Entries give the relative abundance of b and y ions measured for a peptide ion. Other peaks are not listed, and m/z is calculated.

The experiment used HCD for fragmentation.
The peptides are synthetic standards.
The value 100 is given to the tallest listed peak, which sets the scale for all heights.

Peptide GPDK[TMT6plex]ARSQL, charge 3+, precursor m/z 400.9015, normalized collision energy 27
```
  132.102 <15%> (y(1))
  155.081 <13%> (b(2))
  270.108 <18%> (b(3))
  314.187 <20%> (b(4)++)
  427.756 <15%> (b(6)++)
  466.298 <21%> (y(6)++)
  471.272 <10%> (b(7)++)
  503.294 <8%> (y(4))
  523.811 <100%> (y(7)++)
  535.301 <61%> (b(8)++)
  574.331 <27%> (y(5))
```

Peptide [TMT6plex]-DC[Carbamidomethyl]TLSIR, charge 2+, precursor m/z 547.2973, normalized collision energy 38
```
  175.119 <100%> (y(1))
  288.203 <8%> (y(2))
  345.197 <32%> (b(1))
  375.235 <7%> (y(3))
  488.319 <6%> (y(4))
  505.228 <12%> (b(2))
  589.367 <6%> (y(5))
  606.275 <38%> (b(3))
  719.360 <26%> (b(4))
  749.397 <34%> (y(6))
  806.392 <37%> (b(5))
```

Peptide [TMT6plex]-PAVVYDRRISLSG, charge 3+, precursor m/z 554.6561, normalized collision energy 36
```
  163.071 <27%> (y(2))
  394.741 <100%> (y(7)++)
  398.260 <17%> (b(2))
  452.254 <2%> (y(8)++)
  497.328 <35%> (b(3))
  515.798 <2%> (b(7)++)
  596.397 <17%> (b(4))
  632.373 <4%> (y(6))
  668.373 <4%> (y(12)++)
  759.460 <2%> (b(5))
  788.474 <6%> (y(7))
  874.487 <19%> (b(6))
```